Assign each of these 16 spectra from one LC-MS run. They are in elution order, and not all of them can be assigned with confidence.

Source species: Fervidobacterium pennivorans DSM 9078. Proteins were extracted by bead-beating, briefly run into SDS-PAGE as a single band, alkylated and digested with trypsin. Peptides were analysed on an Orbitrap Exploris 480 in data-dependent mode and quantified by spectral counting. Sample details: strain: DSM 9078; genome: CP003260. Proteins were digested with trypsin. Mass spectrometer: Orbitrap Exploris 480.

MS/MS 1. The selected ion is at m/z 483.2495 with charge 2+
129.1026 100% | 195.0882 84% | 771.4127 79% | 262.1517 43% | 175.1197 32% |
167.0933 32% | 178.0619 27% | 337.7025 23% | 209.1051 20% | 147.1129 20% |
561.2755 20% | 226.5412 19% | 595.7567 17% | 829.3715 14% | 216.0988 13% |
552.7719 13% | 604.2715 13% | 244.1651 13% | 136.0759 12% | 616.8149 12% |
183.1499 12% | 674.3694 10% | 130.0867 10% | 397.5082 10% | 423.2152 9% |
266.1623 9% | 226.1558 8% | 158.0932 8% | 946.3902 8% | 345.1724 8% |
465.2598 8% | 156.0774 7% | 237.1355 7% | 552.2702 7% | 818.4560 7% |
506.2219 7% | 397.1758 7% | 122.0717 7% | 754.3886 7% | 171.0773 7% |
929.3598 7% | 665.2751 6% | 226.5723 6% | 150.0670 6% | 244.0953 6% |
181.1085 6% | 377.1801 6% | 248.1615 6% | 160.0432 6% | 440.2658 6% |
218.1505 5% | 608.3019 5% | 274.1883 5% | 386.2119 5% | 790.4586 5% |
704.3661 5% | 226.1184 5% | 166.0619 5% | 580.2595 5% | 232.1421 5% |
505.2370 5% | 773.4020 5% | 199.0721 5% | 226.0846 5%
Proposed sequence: GHPIGASGNR, moderate, 75% or other, very low, 25%
Explained peaks: y1 at 175.12; y6 at 561.28; y8 at 771.41; y8++ at 386.21; b2 at 195.09; y1-NH3 at 158.09; y8-NH3 at 754.39; a2 at 167.09; int GAS at 216.10

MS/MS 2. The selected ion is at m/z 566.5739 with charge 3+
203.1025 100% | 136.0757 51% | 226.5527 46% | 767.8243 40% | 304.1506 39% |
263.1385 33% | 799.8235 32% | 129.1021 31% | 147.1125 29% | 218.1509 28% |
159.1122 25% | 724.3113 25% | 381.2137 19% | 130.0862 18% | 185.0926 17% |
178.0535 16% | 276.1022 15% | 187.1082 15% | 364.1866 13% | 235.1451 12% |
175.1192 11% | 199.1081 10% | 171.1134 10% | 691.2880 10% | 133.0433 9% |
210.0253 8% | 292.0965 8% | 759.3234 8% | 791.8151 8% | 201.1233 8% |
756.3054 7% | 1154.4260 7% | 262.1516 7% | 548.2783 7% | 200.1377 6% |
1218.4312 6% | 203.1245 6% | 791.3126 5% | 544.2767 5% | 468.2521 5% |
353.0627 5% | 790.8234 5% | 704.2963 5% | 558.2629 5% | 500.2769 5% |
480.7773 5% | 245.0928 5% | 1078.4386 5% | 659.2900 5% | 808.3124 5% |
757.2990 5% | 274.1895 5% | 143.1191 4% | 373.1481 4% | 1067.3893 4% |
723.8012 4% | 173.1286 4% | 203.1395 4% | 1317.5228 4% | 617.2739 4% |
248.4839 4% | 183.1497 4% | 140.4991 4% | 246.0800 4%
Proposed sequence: VSMM(+15.99)RDNGSC(+57.02)YYAK, low, 55% or VSM(+15.99)MRDNGSC(+57.02)YYAK, low, 45%
Explained peaks (first sequence): y1 at 147.11; y2 at 218.15; y3 at 381.21; y4 at 544.28; y5 at 704.30; y10++ at 617.27; y12++ at 756.31; y13++ at 799.82; b2 at 187.11; b10 at 1154.43; b11 at 1317.52; y1-H2O at 129.10; y1-NH3 at 130.09; y2-H2O at 200.14; y2-NH3 at 201.12; y3-NH3 at 364.19; y12-CH4SO++ at 724.31; y13-CH4SO++ at 767.82; y13-H2O++ at 790.82; y13-NH3++ at 791.31; a2 at 159.11; immonium C(cam) at 133.04; immonium Y at 136.08; y13-NH3++ isotope at 791.82

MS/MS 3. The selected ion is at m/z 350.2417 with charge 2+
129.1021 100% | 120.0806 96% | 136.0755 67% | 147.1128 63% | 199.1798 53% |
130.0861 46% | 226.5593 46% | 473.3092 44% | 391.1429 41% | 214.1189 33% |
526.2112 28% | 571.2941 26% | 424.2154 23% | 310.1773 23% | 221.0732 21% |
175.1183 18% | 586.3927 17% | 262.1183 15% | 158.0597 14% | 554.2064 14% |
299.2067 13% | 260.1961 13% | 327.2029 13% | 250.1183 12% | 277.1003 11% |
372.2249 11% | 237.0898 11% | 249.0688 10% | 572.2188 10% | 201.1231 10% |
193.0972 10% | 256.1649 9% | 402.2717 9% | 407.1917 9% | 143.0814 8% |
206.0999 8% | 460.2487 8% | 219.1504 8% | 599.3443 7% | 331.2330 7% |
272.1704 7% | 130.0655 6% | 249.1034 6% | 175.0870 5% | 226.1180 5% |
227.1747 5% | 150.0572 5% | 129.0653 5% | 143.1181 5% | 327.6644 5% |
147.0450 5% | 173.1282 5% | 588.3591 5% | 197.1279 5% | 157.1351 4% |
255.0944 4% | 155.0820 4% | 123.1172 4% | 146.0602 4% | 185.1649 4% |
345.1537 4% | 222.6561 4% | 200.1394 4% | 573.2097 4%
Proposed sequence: IIAAAIK, very high, 99%
Modified residues: none
Calculated monoisotopic mass: 698.4691 Da
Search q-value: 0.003
Order not fixed by the main ion series: none
Explained peaks: y1 at 147.11; y2 at 260.20; y3 at 331.23; y4 at 402.27; y5 at 473.31; y6 at 586.39; b2 at 227.17; y1-H2O at 129.10; y1-NH3 at 130.09; a2 at 199.18; int AAA at 214.12; int IAA at 256.16; int IAAA at 327.20

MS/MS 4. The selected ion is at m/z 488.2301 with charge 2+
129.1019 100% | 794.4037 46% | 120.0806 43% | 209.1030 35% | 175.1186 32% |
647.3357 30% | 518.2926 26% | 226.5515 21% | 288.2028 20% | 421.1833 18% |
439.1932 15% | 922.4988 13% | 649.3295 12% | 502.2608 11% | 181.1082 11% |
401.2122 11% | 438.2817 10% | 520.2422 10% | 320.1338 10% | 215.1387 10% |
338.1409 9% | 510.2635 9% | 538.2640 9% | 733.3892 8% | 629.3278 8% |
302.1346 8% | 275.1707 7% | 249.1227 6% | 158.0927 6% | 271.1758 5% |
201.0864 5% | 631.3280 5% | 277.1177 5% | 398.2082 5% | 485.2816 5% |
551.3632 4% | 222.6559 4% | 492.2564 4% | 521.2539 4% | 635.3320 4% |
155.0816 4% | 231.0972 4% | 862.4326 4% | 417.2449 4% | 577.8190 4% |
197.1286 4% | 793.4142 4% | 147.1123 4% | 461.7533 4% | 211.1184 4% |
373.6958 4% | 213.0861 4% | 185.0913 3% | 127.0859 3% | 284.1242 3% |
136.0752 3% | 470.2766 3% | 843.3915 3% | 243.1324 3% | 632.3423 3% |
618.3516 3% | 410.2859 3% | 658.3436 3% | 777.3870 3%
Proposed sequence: GDGPFTPER, high, 85% or other, very low, 15%
Modified residues: none
Calculated monoisotopic mass: 974.4458 Da
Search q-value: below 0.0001
Order not fixed by the main ion series: G1-G3, P7-E8
Explained peaks: y1 at 175.12; y3 at 401.21; y4 at 502.26; y5 at 649.33; y6++ at 373.70; y1-NH3 at 158.09; immonium F at 120.08

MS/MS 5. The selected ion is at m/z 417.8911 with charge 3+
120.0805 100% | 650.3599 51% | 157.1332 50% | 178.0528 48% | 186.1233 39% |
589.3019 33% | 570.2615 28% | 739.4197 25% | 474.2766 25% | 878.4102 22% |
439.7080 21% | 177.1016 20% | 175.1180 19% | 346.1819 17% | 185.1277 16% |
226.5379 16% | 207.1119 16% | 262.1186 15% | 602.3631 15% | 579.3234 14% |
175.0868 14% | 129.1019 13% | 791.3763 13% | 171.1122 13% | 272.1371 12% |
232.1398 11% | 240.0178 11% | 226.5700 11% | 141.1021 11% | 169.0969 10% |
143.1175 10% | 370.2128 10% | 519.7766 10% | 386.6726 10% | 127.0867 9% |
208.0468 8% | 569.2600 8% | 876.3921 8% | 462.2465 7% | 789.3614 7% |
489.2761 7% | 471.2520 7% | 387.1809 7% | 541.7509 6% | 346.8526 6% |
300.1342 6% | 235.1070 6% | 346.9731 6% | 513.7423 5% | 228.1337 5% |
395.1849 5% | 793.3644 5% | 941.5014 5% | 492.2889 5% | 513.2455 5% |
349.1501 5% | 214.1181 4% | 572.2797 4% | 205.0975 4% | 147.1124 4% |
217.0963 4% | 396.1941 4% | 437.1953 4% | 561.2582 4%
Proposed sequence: NVPW(+15.99)HINSIR, high, 90%
Modified residues: oxidation on W4
Calculated monoisotopic mass: 1250.6520 Da
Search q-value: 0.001
Order not fixed by the main ion series: N1-V2, N7-I9
Explained peaks: y1 at 175.12; y4 at 489.28; y5 at 602.36; y6 at 739.42; y6++ at 370.21; y7 at 941.50; y7++ at 471.25; y8++ at 519.78; y8+++ at 346.85; b2 at 214.12; b4 at 513.25; y7-H2O++ at 462.25; a2 at 186.12

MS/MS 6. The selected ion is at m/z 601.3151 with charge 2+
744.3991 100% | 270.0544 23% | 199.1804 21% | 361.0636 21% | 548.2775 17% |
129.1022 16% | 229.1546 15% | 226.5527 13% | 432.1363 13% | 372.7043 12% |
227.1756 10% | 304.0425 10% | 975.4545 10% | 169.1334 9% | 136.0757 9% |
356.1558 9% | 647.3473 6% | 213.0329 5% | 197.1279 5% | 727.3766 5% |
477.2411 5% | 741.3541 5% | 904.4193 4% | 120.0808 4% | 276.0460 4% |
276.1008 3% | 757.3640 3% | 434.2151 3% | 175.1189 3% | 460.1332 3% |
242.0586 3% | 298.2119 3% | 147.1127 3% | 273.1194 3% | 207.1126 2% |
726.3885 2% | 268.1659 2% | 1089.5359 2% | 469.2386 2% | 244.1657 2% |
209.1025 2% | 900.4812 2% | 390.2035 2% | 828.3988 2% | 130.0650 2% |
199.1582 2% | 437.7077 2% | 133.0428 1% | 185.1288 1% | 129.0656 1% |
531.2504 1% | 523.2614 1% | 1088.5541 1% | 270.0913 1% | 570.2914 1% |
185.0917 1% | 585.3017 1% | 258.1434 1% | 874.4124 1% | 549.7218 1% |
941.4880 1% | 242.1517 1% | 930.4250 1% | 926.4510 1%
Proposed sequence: IIAYGNTLHAE, high, 95%
Modified residues: none
Calculated monoisotopic mass: 1200.6139 Da
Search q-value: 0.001
Order not fixed by the main ion series: G5-N6, H9-E11
Explained peaks: y3 at 356.16; y4 at 469.24; y5 at 570.29; y7 at 741.35; y8 at 904.42; y9 at 975.45; y10 at 1088.55; b2 at 227.18; b3 at 298.21; a2 at 199.18; immonium Y at 136.08

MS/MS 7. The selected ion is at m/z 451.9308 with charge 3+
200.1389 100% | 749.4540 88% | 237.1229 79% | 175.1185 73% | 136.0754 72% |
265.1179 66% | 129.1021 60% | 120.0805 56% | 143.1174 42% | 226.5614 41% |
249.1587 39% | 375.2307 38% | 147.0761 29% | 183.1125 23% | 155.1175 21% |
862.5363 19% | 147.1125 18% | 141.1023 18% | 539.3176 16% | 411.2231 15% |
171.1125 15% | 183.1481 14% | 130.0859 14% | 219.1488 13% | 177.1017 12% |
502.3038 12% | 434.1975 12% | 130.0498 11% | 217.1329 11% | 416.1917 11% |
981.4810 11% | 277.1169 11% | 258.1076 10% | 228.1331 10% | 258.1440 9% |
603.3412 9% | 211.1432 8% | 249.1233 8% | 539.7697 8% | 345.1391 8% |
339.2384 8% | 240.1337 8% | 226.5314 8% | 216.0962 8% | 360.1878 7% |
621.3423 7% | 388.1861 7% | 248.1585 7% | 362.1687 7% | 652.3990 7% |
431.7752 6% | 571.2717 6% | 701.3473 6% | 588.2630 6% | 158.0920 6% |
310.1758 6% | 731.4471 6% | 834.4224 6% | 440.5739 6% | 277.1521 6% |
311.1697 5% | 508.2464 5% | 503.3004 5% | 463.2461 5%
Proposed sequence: NITYIPIKYTK, very high, 99%
Modified residues: none
Calculated monoisotopic mass: 1352.7704 Da
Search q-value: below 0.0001
Order not fixed by the main ion series: N1-I2, T3-Y4
Explained peaks: y1 at 147.11; y2 at 248.16; y3 at 411.22; y4 at 539.32; y5 at 652.40; y6 at 749.45; y6++ at 375.23; y7 at 862.54; y7++ at 431.78; b2 at 228.13; y1-H2O at 129.10; y1-NH3 at 130.09; y6-H2O at 731.45; b3-H2O at 311.17; a2 at 200.14; int PIK at 339.24; int PIKY at 502.30; immonium Y at 136.08

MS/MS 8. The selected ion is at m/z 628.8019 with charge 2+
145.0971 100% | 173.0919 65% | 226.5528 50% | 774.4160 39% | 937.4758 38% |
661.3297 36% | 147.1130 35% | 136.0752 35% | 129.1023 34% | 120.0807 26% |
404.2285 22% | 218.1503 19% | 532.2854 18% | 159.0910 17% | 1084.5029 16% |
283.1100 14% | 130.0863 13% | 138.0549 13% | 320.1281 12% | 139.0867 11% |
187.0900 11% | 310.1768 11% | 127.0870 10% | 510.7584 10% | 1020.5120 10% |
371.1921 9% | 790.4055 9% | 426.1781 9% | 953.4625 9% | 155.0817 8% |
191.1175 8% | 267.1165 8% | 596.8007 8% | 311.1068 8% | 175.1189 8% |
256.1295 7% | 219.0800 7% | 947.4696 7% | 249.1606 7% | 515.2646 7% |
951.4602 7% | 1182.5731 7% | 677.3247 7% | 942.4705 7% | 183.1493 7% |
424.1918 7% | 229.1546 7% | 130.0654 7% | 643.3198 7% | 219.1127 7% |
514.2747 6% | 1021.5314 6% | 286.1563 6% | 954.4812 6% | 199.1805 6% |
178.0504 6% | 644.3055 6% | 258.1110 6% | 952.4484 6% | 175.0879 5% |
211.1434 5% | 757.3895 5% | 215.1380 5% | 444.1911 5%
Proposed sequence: TAM(+15.99)YIEQWAK, very high, 99%
Modified residues: oxidation on M3
Calculated monoisotopic mass: 1255.5907 Da
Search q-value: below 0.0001
Order not fixed by the main ion series: T1-A2
Explained peaks: y1 at 147.11; y2 at 218.15; y3 at 404.23; y4 at 532.29; y5 at 661.33; y6 at 774.42; y7 at 937.48; y8 at 1084.50; b2 at 173.09; b3 at 320.13; y1-H2O at 129.10; y1-NH3 at 130.09; y4-H2O at 514.27; y4-NH3 at 515.26; y5-H2O at 643.32; y5-NH3 at 644.31; y6-NH3 at 757.39; y8-CH4SO at 1020.51; b2-H2O at 155.08; b3-CH4SO at 256.13; a2 at 145.10; precursor-CH4SO++ at 596.80; int AM(+15.99) at 219.08; int M(+15.99)Y-CO at 283.11; int M(+15.99)Y at 311.11; int IEQ at 371.19; int M(+15.99)YI at 424.19; immonium Y at 136.08; immonium W at 159.09

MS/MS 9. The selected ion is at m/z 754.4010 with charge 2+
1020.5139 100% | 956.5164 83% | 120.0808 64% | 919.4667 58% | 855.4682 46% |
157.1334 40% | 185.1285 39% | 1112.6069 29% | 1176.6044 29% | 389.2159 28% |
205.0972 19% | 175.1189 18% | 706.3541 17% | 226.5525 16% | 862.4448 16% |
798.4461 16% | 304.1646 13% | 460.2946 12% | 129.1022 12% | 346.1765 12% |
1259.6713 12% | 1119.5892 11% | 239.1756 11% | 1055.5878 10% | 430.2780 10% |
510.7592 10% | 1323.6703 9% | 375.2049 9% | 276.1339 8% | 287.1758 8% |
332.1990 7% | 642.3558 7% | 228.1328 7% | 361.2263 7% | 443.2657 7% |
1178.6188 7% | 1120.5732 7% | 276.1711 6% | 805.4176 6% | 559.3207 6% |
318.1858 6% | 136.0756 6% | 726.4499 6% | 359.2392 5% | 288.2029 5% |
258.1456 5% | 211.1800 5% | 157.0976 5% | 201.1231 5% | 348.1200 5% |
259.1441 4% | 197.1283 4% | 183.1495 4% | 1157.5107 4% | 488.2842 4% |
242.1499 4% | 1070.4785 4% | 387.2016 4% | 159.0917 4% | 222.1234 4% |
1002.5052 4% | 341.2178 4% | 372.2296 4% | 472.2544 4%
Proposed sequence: AIFGVTGGVM(+15.99)EAALR, low, 50% or ALFGVTGGVM(+15.99)EAALR, low, 50%
Explained peaks (first sequence): y1 at 175.12; y2 at 288.20; y3 at 359.24; y4 at 430.28; y5 at 559.32; y6 at 706.35; y7 at 805.42; y8 at 862.44; y9 at 919.47; y10 at 1020.51; y10++ at 510.76; y11 at 1119.59; y12 at 1176.60; y13 at 1323.67; b2 at 185.13; b3 at 332.20; b4 at 389.22; b5 at 488.28; y6-CH4SO at 642.36; y8-CH4SO at 798.45; y9-CH4SO at 855.47; y10-CH4SO at 956.52; y10-H2O at 1002.51; y11-CH4SO at 1055.59; y12-CH4SO at 1112.61; y13-CH4SO at 1259.67; a2 at 157.13; a4 at 361.23; a5 at 460.29; int GV-CO at 129.10; int GV at 157.10; int VT at 201.12; int FG at 205.10; int GVT at 258.15; int FGV at 304.16; int M(+15.99)EA at 348.12; immonium F at 120.08

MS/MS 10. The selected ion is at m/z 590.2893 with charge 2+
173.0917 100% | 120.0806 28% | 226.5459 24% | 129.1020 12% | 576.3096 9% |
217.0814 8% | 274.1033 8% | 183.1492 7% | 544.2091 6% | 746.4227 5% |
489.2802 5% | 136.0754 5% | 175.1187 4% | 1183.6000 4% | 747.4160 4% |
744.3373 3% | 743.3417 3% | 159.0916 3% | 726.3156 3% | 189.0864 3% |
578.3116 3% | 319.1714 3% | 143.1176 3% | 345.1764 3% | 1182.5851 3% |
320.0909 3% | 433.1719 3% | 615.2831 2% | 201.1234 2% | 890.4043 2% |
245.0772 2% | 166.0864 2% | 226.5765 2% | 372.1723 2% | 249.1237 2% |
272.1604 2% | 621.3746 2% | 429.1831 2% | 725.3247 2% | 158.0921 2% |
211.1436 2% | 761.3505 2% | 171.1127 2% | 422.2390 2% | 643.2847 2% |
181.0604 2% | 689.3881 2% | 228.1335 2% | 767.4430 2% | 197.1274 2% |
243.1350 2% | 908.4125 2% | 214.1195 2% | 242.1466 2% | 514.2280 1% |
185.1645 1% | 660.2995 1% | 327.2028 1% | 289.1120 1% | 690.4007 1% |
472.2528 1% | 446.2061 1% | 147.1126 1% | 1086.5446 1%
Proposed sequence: QLGM(+15.99)DVTFVPG, very high, 99%
Modified residues: oxidation on M4
Calculated monoisotopic mass: 1178.5642 Da
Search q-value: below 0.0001
Order not fixed by the main ion series: Q1-L2, G3-M4, D5-V6, P10-G11
Explained peaks: y2 at 173.09; y3 at 272.16; b2 at 242.15; b4 at 446.21; b6 at 660.30; b7 at 761.35; b8 at 908.41; b4-NH3 at 429.18; b5-NH3 at 544.21; b7-H2O at 743.34; b8-H2O at 890.40; int LG-CO at 143.12; int LG at 171.11; int VP at 197.13; int VT at 201.12; int TF at 249.12; int GM(+15.99)D at 320.09; int LGM(+15.99)D at 433.17; immonium F at 120.08

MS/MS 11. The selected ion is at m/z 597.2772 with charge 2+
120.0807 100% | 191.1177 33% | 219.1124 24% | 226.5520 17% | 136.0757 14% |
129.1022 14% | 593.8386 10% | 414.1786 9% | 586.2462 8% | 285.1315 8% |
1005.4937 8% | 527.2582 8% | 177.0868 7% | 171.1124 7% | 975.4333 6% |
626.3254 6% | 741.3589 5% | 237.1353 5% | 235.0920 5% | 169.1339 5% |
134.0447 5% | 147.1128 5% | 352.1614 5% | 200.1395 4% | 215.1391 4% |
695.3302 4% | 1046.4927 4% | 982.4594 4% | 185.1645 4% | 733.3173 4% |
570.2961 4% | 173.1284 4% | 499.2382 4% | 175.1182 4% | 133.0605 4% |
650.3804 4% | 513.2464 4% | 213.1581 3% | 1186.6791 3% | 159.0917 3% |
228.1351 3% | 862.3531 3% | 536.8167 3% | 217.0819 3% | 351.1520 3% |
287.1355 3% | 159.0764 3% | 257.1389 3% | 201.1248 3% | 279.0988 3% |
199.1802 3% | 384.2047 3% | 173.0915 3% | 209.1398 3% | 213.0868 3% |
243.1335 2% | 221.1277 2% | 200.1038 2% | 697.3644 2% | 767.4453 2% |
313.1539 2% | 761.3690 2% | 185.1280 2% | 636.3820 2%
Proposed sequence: FALEFHVDTD, very high, 99%
Modified residues: none
Calculated monoisotopic mass: 1192.5401 Da
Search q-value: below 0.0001
Order not fixed by the main ion series: H6-D8
Explained peaks: y1 at 134.04; y2 at 235.09; y5 at 586.25; y6 at 733.32; y7 at 862.35; y8 at 975.43; y9 at 1046.49; b2 at 219.11; y2-H2O at 217.08; a2 at 191.12; int AL at 185.13; int HV-CO at 209.14; int LE-CO at 215.14; int HV at 237.14; int LE at 243.13; int FH-CO at 257.14; int FH at 285.13; int HVD at 352.16; int FHV at 384.20; int EFH at 414.18; int EFHV at 513.25; int LEFH at 527.26; immonium F at 120.08

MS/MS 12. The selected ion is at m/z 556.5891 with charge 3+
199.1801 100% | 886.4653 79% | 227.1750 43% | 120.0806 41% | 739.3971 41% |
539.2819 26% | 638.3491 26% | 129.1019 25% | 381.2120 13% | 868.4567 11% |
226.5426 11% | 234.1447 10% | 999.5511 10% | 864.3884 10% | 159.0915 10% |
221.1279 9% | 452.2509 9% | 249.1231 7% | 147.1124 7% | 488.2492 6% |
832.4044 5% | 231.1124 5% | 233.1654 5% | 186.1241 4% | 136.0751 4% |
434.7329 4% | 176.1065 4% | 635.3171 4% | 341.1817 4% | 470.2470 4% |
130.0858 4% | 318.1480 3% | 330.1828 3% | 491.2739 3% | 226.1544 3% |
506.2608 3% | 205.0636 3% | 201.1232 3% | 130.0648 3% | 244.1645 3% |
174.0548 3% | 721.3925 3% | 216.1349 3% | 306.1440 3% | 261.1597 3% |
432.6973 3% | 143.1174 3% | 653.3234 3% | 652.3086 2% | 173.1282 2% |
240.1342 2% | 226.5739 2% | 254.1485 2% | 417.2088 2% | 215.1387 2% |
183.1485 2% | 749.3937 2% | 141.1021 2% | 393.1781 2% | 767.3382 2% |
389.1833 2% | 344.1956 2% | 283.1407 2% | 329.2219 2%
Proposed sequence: M(+15.99)GLWDGKPDTW(+31.99)WK, very low, 20% or M(+15.99)GLWDGKPDTWW(+31.99)K, very low, 20% or other, low, 60%
Explained peaks (first sequence): y1 at 147.11; y4 at 652.31; y5 at 767.34; y6 at 864.39; y6++ at 432.70; b2 at 205.06; b3 at 318.15; y1-H2O at 129.10; y1-NH3 at 130.09; b3-CH4SO at 254.15; immonium W at 159.09

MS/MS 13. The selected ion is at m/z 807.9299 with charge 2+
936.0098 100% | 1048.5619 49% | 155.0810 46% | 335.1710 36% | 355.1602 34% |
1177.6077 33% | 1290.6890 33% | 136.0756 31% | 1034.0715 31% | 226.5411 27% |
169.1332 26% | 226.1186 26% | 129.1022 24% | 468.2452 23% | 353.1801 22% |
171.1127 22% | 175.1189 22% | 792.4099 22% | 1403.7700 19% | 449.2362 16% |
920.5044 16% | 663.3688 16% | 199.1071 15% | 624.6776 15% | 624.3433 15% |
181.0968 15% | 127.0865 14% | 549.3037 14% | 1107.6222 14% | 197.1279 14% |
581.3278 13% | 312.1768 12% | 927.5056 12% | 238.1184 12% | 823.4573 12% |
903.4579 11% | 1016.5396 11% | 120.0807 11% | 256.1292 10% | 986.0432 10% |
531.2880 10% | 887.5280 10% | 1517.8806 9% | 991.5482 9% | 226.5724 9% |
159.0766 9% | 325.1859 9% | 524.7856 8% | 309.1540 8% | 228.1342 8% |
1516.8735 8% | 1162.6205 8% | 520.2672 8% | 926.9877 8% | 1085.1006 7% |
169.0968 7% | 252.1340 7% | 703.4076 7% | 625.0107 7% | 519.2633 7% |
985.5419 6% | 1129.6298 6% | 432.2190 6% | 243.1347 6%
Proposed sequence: KFNITVLAYGPAYGT, low, 60% or other, low, 40%
Explained peaks: b6 at 703.41; b8 at 887.53; b10 at 1107.62; y2-H2O at 159.08; immonium F at 120.08; immonium Y at 136.08

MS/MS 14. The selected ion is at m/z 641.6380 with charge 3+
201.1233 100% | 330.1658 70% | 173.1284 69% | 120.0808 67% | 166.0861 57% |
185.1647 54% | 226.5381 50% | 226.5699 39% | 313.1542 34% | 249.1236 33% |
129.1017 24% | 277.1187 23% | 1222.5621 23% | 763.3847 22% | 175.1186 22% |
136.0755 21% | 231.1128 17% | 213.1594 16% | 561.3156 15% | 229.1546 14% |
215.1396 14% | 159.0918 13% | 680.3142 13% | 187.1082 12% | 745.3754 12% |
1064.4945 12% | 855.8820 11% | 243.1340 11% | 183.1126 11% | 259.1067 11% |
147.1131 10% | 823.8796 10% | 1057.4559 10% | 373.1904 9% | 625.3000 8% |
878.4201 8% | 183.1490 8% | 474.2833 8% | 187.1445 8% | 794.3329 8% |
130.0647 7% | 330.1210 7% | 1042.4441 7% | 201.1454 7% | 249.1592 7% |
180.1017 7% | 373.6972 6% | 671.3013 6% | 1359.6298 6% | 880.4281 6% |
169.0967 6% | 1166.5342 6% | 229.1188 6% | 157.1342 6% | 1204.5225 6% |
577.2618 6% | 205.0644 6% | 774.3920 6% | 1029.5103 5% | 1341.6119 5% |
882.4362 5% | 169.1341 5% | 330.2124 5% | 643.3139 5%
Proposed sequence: VLM(+15.99)GFHGTWDW(+15.99)SWIR, high, 90%
Modified residues: oxidation on M3 and oxidation on W11
Calculated monoisotopic mass: 1921.8934 Da
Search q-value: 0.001
Order not fixed by the main ion series: V1-L2, M3-F5, G7-T8, W13-I14
Explained peaks: y1 at 175.12; y3 at 474.28; y4 at 561.32; y5 at 763.38; y6 at 878.42; y7 at 1064.49; y9 at 1222.56; y10 at 1359.63; y10++ at 680.31; y13++ at 855.88; b2 at 213.16; y5-H2O at 745.38; y5-H2O++ at 373.19; y10-H2O at 1341.61; y10-H2O++ at 671.30; y13-CH4SO++ at 823.88; a2 at 185.16; immonium F at 120.08; immonium W at 159.09

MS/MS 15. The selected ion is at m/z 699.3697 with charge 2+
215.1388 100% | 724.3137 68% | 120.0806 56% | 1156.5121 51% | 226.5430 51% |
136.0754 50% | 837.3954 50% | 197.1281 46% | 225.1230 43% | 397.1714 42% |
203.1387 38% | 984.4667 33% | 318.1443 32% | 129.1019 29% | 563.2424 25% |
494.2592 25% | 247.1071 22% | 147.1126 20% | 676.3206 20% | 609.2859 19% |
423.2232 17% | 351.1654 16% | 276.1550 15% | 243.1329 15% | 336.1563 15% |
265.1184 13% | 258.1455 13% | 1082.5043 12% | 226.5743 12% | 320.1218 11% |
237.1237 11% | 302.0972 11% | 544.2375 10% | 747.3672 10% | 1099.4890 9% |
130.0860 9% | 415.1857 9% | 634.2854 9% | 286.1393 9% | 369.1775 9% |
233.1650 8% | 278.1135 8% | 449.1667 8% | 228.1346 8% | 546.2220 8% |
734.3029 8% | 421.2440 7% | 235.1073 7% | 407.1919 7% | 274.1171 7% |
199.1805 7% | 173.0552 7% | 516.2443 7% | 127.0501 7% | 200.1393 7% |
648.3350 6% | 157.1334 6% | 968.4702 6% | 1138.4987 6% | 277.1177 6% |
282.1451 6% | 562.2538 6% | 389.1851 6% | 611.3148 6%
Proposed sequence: YTAIAPTSYNILA, moderate, 75% or other, very low, 25%
Explained peaks: y2 at 203.14; b2 at 265.12; b3 at 336.16; b9 at 968.47; b10 at 1082.50; b2-H2O at 247.11; b3-H2O at 318.14; a2 at 237.12; immonium Y at 136.08

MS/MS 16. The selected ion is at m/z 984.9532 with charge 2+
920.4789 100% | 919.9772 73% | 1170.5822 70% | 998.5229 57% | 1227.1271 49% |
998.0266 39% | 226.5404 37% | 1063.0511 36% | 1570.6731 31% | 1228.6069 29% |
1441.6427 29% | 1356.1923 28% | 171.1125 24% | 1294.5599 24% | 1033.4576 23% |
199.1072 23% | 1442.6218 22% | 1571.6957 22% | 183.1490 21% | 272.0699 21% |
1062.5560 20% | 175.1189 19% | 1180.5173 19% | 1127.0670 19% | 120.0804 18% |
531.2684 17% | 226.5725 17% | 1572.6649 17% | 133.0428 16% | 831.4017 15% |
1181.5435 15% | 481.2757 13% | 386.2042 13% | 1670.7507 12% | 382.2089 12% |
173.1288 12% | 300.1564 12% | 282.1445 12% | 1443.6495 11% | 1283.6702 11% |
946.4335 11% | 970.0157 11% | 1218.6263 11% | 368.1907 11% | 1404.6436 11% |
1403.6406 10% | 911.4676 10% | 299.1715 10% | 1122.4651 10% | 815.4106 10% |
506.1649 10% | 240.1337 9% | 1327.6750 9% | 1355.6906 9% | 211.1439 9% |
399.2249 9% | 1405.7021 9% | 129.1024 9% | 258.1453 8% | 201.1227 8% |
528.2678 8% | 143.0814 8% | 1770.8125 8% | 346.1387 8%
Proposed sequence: TPTVEFNFSDFTSGTYR, very high, 99%
Modified residues: none
Calculated monoisotopic mass: 1967.8901 Da
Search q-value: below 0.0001
Order not fixed by the main ion series: T1-P2, F11-Y16
Explained peaks: y1 at 175.12; y7 at 831.40; y8 at 946.43; y9 at 1033.46; y10 at 1180.52; y11 at 1294.56; y12 at 1441.64; y13 at 1570.67; y15 at 1770.81; b2 at 199.11; b3 at 300.16; b4 at 399.22; b5 at 528.27; b3-H2O at 282.14; a2 at 171.11; immonium F at 120.08